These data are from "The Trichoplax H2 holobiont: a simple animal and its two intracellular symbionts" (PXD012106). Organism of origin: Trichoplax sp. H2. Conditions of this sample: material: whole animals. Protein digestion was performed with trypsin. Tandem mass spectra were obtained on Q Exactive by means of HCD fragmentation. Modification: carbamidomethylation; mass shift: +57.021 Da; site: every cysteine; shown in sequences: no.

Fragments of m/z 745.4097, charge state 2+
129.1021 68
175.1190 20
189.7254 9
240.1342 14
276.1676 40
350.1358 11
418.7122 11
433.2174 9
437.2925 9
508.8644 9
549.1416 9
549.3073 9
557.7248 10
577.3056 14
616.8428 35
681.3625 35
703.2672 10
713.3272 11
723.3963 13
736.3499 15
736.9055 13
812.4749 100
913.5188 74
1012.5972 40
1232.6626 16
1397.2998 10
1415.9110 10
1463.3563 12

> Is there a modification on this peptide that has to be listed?
No modification to report.

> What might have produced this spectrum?
KEGYVTPIKNQGR (almost certain, 99%)

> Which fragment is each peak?
y1 175.12
b2-H2O 240.13
EGY internal 350.14
a5 549.31
b5 577.31
y11^2 616.84
y12^2 681.36
prec-NH3^2 736.91
y7 812.47
y8 913.52
y9 1012.60
y11 1232.66

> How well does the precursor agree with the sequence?
m/z calculated: 745.4097. Resulting error: 0.0 ppm.

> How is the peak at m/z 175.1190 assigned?
m/z 175.1190 is due to y1, that is, the last residue (R), charge 1+.